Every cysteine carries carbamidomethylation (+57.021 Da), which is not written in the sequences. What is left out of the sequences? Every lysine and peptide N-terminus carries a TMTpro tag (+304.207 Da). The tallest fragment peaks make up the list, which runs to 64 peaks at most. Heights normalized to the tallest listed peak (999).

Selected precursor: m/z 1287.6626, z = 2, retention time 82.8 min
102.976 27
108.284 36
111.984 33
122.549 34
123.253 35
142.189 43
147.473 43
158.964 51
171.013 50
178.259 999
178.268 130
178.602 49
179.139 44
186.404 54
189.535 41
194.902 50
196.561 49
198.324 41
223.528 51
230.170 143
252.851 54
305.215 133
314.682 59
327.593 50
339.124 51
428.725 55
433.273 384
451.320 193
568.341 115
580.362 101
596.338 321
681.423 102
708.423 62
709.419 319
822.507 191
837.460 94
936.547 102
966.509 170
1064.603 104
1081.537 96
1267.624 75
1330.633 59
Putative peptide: QYLLNQGWWDEEQEK
Match probability: 99%
Modified residues: only the fixed ones | Monoisotopic mass: 2573.3047 Da | Share of listed intensity explained: 52% | Bonds covered: 13 of 14 | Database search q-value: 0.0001 | Protein: 2-oxoisovalerate dehydrogenase subunit alpha, mitochondrial (Bckdha, P50136) | Protein's organism: Mus musculus | Measured neutral mass: 2573.311 Da
Annotation:
102.976 27 none
108.284 36 none
111.984 33 none
122.549 34 none
123.253 35 none
142.189 43 none
147.473 43 none
158.964 51 none
171.013 50 none
178.259 999 none
178.268 130 none
178.602 49 none
179.139 44 none
186.404 54 none
189.535 41 none
194.902 50 none
196.561 49 none
198.324 41 none
223.528 51 none
230.170 143 none
252.851 54 none
305.215 133 cleaved tag
314.682 59 none
327.593 50 none
339.124 51 none
428.725 55 none
433.273 384 b1+
451.320 193 y1+
568.341 115 a2+
580.362 101 y2+
596.338 321 b2+
681.423 102 a3+
708.423 62 y3+
709.419 319 b3+
822.507 191 b4+
837.460 94 y4+
936.547 102 b5+
966.509 170 y5+
1064.603 104 b6+
1081.537 96 y6+
1267.624 75 y7+
1330.633 59 none

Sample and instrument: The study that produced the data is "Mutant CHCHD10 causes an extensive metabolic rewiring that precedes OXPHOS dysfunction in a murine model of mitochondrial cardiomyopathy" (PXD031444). In terms of species, the sample is from Mus musculus. Sample details: material: heart. Proteolytic enzyme: trypsin. Instrument: Orbitrap Fusion Lumos; fragmentation: HCD.